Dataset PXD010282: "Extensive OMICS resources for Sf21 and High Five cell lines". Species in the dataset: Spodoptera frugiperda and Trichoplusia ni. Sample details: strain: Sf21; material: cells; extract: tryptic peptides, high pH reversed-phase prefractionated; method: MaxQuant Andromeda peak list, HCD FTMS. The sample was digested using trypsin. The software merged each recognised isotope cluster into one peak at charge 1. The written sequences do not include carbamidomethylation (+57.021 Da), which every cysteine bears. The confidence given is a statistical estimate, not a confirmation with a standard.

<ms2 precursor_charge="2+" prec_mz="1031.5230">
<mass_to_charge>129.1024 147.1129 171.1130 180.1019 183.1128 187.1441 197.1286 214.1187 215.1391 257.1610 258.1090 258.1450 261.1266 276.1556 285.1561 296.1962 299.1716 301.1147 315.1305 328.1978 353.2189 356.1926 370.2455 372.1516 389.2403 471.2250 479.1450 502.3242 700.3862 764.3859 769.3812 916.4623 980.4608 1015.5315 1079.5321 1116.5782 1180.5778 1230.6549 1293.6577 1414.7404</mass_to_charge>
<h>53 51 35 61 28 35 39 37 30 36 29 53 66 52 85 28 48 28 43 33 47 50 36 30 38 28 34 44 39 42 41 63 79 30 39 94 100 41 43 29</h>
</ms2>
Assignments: y1-H2O 171.1130; a2 187.1441; b2-H2O 197.1286; b2 215.1391; y2-H2O 258.1450; y2 276.1556; y3 389.2403
Best hit: TLQETMISQELANVDLSK[Acetyl]
Confidence: 60%
Close rivals: other (40%)
Observed mass: 2061.031 Da